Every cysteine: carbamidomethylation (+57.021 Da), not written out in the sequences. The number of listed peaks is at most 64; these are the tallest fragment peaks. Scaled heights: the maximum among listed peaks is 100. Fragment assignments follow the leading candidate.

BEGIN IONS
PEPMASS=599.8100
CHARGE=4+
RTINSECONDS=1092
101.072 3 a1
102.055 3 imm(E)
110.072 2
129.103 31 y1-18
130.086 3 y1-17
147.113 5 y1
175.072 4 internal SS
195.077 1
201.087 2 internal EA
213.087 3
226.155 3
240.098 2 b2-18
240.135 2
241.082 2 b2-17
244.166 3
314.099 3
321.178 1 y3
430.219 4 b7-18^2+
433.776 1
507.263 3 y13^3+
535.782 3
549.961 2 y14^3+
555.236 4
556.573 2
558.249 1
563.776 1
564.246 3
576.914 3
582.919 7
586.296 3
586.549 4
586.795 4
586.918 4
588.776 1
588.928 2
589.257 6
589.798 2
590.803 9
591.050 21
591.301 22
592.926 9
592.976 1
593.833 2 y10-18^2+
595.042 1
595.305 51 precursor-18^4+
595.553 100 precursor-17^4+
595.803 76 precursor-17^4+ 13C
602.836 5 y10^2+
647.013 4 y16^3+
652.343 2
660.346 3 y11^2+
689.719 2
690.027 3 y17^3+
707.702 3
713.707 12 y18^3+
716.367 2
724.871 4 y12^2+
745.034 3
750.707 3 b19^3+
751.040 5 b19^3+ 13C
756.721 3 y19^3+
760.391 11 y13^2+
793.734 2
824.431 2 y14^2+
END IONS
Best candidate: QEAEKYKAEDEKQRDKVSSK - firm
Mods: none | Monoisotopic mass: 2395.1979 Da | Precursor error: +5.4 ppm | Explained intensity: 70% | Protein: Heat shock cognate 71 kDa protein (HSPA8, P11142) | Neutral mass: 2395.211 Da | Order taken from the database: K5-Y6, E11-V17

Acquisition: The sample comes from Homo sapiens. Sample conditions: strain: K562; material: cytoplasmic fraction; extract: total protein; method: nanoLC-MS/MS Q Exactive Plus, data-dependent. Peptides were fragmented with HCD.